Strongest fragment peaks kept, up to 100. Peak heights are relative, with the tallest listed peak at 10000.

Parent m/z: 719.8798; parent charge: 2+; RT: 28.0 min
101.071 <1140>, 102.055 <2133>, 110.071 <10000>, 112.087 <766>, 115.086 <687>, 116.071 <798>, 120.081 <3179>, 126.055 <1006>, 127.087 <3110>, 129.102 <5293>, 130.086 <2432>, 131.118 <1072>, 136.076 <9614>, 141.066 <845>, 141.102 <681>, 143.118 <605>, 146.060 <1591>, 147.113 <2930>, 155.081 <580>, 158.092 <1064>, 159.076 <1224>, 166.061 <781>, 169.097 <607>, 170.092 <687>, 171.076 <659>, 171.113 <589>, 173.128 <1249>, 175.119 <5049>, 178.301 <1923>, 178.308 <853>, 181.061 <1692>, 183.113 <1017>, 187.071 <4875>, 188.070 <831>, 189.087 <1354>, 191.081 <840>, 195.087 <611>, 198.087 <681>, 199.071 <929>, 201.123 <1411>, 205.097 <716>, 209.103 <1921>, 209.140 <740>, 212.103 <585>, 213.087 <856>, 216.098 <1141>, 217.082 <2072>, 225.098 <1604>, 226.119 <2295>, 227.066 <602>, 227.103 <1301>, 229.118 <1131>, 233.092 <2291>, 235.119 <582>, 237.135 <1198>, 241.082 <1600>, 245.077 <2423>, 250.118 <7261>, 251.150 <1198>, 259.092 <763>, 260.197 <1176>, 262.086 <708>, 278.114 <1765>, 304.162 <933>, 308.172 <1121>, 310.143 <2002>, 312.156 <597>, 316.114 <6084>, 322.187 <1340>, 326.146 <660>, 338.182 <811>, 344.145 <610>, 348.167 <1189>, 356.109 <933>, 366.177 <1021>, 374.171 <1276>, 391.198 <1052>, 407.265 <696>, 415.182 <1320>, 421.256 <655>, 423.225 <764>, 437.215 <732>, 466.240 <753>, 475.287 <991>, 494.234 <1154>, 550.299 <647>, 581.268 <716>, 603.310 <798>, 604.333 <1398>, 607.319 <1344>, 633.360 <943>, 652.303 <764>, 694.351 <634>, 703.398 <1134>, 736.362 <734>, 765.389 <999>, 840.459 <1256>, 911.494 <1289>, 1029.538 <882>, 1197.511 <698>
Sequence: ADEVIAHVESQIK
ID confidence: near certain, 99%
PTMs: none
Elemental formula: C62H103N17O22
Calculated monoisotopic mass: 1437.7464 Da
Mass error: -0.9 ppm
Bond coverage: 10 of 12
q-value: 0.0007
Stretches of unproven order: A1-D2, S10-Q11
Marked peaks: 101.07: Q immonium, 102.06: E immonium, 110.07: H immonium, 129.10: y_1-H2O, 130.09: y_1-NH3, 147.11: y_1, 159.08: a_2, 187.07: b_2, 260.20: y_2, 308.17: int AHV, 316.11: b_3, 322.19: int IAH, 344.15: int DEV, 348.17: int HVE-H2O, 366.18: int HVE, 415.18: b_4, 421.26: int VIAH, 437.22: int AHVE, 475.29: y_4, 604.33: y_5, 703.40: y_6, 736.36: b_7, 840.46: y_7, 911.49: y_8

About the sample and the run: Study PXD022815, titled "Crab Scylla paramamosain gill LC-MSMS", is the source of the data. Sample origin: Scylla paramamosain. The digestion used trypsin. Fragment spectra were generated by HCD and measured on Orbitrap Fusion Lumos.